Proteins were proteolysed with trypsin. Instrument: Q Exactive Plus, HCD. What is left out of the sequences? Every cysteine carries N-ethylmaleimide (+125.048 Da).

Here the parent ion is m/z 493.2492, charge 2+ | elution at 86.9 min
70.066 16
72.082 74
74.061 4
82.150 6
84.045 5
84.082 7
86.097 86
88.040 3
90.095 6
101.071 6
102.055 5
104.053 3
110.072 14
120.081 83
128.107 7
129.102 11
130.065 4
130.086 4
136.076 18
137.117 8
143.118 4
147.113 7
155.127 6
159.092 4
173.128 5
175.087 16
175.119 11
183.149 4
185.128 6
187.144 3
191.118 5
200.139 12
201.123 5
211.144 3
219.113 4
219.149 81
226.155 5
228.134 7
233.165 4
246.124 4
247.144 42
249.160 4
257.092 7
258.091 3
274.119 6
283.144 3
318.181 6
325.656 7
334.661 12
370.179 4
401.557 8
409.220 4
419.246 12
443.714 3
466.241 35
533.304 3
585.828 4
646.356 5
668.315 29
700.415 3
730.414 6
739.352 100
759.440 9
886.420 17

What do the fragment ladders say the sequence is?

From precursor m/z 493.2492 and charge 2+, the neutral mass comes to 984.484 Da.

Reading from the C-terminal end, the y series starts at water plus a proton (19.018):
y1 175.119: +156.101 = R
y3 409.220: +234.101 = a gap that could be A + Y, or F + S, or H + P
y4 466.241: +57.021 = G
y(n) 668.315: +202.074 = a gap that could be A + M, or D + S
y(n) 739.352: +71.037 = A
y(n) 886.420: +147.068 = F
Gap from the last y ion to MH+: 99.07 = V

b series, N-terminal residue first, counted from a proton (1.007):
b2 247.144: +246.137 = a gap that could be F + V
b3 318.181: +71.037 = A

What the steps support is VFA(202.074 Da)G(234.101 Da)R; they leave the rest open.

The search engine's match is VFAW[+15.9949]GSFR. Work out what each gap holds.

W[+15.9949] accounts for the 202.074 gap (calc. 202.074).
SF accounts for the 234.101 gap (calc. 234.100).
Calculated mass 984.482 Da; observed 984.484 Da.

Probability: 90%
Peak labels:
m/z 72.082: V immonium
m/z 120.081: F immonium
m/z 159.092: W immonium
m/z 175.119: y(1)
m/z 191.118: FA-CO internal
m/z 219.113: FA internal
m/z 219.149: a(2)
m/z 246.124: AW[+15.9949]-CO internal
m/z 247.144: b(2)
m/z 274.119: AW[+15.9949] internal
m/z 318.181: b(3)
m/z 325.656: y(5)-H2O 2+
m/z 334.661: y(5) 2+
m/z 370.179: y(6) 2+
m/z 409.220: y(3)
m/z 443.714: y(7) 2+
m/z 466.241: y(4)
m/z 668.315: y(5)
m/z 739.352: y(6)
m/z 886.420: y(7)